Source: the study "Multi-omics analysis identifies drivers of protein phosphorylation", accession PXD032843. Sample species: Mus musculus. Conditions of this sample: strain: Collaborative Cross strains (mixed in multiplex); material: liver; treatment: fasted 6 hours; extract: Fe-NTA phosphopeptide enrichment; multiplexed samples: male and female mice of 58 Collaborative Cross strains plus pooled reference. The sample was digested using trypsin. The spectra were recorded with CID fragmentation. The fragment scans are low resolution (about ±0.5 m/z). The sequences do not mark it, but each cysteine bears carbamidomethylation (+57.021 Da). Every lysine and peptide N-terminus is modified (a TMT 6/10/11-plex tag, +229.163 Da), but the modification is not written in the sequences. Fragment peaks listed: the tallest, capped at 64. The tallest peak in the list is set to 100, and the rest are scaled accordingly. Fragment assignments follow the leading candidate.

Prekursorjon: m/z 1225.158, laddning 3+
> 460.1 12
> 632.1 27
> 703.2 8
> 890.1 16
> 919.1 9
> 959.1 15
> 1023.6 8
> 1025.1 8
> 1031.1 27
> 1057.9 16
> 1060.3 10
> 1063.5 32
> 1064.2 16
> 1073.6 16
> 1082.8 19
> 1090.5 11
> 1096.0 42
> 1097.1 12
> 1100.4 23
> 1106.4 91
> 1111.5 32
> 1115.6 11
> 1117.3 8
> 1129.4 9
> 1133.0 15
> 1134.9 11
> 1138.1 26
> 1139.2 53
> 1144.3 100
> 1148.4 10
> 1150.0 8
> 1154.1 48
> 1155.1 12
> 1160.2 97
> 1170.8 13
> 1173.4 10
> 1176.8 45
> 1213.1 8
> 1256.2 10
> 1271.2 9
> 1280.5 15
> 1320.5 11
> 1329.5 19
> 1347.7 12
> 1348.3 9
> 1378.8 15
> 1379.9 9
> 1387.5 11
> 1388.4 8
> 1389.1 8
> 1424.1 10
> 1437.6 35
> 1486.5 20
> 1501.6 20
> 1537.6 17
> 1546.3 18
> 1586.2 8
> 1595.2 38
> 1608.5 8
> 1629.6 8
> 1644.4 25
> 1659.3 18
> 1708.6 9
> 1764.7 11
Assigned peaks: {"b2+": 460.1, "b4+ or y6+": 632.1, "y7+": 703.2, "b14++": 959.1, "b15++": 1023.6, "b16-H3PO4++": 1031.1, "b25+++": 1057.9, "b8+": 1060.3, "b26-H3PO4+++": 1063.5, "b28-H3PO4+++": 1106.4, "y20-H3PO4++": 1111.5, "b28+++": 1139.2, "b17++": 1144.3, "y20++": 1160.2, "b9+": 1173.4, "b29+++": 1176.8, "b18++": 1213.1, "b20++": 1320.5, "b23++": 1486.5, "b25++": 1586.2, "b29++": 1764.7}
Peptide: DDGDEEGLLT[+79.9663]HS[+79.9663]EEELEHSQDTDAEDGALQ - 85% or DDGDEEGLLTHSEEELEHS[+79.9663]QDT[+79.9663]DAEDGALQ - 5%
These differ only in where the modification sits.
Formula: C139[13C]4H220N37[15N]O71P2; Theoretical neutral mass: 3672.4352 Da; Intensity explained: 49%; Cleavages seen: 13 of 29; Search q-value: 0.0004; Species: Mus musculus